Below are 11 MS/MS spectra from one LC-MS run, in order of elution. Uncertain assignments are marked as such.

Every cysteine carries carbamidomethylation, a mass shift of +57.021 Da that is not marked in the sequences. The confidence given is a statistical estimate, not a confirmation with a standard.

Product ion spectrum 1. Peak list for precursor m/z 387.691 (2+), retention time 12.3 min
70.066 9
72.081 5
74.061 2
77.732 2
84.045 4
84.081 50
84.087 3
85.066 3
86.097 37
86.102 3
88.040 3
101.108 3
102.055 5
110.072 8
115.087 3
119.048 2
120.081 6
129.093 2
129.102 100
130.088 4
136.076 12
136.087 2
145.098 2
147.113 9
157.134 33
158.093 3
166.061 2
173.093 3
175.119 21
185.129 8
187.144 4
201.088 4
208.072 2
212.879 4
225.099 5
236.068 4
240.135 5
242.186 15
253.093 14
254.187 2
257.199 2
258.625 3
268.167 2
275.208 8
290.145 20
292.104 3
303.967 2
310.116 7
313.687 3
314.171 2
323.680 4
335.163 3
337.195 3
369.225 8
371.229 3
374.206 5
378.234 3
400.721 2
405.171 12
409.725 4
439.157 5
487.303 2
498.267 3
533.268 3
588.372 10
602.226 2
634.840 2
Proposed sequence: none found
Observed mass: 773.367 Da

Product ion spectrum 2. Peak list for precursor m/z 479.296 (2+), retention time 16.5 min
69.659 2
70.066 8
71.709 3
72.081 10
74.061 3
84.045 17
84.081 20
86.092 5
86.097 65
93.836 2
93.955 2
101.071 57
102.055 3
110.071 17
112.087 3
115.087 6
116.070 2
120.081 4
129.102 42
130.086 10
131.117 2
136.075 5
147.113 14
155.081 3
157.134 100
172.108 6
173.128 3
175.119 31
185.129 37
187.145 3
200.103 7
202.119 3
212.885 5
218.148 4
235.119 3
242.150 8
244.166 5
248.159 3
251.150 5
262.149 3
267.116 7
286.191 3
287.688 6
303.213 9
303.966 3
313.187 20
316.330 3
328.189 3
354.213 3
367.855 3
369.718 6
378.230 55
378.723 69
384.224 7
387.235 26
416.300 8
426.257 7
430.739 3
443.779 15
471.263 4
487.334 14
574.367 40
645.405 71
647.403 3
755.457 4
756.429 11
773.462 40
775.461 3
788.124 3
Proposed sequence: no peptide assigned
Observed mass: 956.577 Da

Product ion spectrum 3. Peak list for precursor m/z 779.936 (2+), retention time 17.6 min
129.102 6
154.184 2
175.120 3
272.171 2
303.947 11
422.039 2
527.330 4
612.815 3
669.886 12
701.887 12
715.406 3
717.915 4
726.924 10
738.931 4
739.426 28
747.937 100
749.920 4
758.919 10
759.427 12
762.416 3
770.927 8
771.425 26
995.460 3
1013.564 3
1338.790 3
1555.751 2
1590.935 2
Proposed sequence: no reliable match
Observed mass: 1557.857 Da

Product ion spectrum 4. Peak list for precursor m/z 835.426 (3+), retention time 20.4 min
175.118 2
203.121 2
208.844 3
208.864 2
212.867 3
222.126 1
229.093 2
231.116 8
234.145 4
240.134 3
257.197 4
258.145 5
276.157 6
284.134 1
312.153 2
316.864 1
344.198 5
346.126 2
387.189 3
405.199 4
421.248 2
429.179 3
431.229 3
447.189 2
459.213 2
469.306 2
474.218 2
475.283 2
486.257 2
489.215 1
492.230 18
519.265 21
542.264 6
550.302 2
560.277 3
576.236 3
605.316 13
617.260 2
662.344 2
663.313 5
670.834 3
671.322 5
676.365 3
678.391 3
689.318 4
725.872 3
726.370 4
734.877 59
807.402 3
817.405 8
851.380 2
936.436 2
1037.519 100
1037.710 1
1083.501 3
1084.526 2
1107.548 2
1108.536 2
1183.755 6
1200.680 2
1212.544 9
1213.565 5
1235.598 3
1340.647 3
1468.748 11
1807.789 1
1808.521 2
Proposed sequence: unassigned
Observed mass: 2503.256 Da

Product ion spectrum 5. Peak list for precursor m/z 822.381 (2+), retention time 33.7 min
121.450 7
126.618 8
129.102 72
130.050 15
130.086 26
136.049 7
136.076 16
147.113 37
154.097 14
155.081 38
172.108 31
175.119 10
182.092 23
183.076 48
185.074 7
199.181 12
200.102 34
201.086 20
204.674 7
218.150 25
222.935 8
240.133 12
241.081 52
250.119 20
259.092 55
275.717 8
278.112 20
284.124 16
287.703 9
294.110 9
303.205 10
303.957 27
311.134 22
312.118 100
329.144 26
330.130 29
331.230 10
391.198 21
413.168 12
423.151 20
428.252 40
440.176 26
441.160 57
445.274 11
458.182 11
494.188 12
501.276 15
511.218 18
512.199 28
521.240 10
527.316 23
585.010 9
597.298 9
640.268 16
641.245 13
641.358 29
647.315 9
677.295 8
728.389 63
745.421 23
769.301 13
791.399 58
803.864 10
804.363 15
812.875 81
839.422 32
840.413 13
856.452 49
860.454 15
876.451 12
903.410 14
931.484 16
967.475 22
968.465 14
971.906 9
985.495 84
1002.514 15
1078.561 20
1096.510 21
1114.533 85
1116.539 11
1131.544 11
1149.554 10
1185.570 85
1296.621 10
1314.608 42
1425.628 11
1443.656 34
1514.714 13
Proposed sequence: unidentified
Observed mass: 1642.747 Da

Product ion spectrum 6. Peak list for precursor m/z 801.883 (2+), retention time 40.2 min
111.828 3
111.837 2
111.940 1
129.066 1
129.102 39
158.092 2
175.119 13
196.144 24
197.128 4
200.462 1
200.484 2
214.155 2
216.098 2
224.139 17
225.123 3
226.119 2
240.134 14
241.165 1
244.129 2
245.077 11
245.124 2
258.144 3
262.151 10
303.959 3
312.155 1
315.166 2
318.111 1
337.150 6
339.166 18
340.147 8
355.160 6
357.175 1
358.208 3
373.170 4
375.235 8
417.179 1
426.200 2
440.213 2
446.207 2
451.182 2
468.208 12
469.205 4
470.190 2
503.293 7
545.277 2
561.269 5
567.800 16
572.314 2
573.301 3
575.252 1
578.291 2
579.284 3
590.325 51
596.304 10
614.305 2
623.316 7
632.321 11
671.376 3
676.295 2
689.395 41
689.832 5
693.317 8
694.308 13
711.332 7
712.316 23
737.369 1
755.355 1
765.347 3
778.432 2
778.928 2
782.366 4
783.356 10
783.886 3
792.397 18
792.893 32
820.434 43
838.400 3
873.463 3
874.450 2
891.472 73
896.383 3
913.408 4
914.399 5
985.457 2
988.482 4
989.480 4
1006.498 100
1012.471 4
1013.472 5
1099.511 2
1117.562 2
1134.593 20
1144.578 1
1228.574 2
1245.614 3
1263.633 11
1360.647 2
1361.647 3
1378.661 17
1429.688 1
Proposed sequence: unidentified
Observed mass: 1601.751 Da

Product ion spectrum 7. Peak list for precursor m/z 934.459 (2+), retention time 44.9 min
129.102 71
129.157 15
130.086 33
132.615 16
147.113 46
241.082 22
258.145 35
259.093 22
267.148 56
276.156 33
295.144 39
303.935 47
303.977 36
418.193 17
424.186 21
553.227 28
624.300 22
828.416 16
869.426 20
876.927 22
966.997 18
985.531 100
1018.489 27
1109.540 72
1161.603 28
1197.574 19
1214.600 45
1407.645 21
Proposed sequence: unknown
Observed mass: 1866.903 Da

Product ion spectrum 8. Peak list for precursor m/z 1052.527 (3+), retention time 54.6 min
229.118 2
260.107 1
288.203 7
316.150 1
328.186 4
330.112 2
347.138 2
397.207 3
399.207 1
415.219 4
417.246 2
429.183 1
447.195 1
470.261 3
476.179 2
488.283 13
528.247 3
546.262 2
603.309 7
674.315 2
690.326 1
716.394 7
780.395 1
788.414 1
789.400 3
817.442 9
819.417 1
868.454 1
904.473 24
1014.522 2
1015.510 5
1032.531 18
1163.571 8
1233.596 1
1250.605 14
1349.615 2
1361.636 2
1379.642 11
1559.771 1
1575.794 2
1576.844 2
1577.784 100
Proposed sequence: unknown
Observed mass: 3154.559 Da

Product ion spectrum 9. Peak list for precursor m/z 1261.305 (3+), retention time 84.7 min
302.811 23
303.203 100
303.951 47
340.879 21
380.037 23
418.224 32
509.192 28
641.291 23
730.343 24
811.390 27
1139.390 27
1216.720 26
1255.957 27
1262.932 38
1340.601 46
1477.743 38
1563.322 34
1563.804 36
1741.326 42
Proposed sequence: none found
Observed mass: 3780.893 Da

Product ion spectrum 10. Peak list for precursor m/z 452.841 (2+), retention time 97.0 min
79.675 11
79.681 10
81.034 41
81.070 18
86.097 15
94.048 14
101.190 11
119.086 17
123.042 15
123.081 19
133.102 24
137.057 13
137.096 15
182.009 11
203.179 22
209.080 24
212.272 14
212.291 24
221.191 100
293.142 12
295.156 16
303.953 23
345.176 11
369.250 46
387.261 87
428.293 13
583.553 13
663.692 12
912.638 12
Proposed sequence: unidentified
Observed mass: 903.667 Da

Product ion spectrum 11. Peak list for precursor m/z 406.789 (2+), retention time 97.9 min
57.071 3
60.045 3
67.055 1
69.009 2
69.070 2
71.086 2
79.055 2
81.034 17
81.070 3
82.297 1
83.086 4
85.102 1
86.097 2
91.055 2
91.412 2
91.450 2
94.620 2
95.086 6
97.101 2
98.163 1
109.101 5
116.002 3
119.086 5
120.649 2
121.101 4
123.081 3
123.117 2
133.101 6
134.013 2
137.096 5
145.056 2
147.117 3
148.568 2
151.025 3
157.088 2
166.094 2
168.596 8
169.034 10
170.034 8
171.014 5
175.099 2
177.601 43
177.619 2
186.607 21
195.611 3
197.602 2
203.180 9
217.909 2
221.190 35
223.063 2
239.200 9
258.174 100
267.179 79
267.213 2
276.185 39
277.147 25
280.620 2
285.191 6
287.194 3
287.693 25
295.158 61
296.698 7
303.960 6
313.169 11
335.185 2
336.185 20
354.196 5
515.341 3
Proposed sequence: none found
Observed mass: 811.563 Da

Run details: The sample derives from Mus musculus. Enzyme: trypsin. MS/MS on Q Exactive HF, fragmentation by HCD.